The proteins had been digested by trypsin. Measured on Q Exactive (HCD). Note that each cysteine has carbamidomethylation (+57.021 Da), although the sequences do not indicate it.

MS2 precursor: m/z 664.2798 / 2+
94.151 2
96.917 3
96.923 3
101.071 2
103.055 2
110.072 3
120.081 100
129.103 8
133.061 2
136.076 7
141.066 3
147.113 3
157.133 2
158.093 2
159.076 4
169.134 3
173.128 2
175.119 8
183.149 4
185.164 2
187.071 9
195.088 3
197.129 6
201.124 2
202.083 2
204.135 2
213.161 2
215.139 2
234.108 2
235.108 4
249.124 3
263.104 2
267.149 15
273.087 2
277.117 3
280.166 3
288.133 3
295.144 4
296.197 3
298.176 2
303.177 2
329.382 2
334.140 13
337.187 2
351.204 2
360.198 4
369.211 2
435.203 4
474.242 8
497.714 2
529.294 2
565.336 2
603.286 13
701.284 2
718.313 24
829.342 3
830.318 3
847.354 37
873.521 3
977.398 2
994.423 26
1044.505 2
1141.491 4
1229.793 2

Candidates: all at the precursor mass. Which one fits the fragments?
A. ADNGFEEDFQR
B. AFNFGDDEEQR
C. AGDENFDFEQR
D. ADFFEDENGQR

D; ADFFEDENGQR. For the b and y ions, the match counts are 4 for A, 2 for B, 2 for C and 12 for D.

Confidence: 0.99
Peak labels:
101.071  immonium Q
120.081  immonium F
158.093  y1-NH3+
159.076  a2+
175.119  y1+
187.071  b2+
235.108  int(DF-CO)
249.124  int(FE-CO)
263.104  int(DF)
267.149  int(FF-CO)
277.117  int(FE)
295.144  int(FF)
303.177  y2+
334.140  b3+
360.198  y3+
474.242  y4+
497.714  y8++
603.286  y5+
701.284  y6-NH3+
718.313  y6+
829.342  y7-H2O+
847.354  y7+
977.398  y8-NH3+
994.423  y8+
1141.491  y9+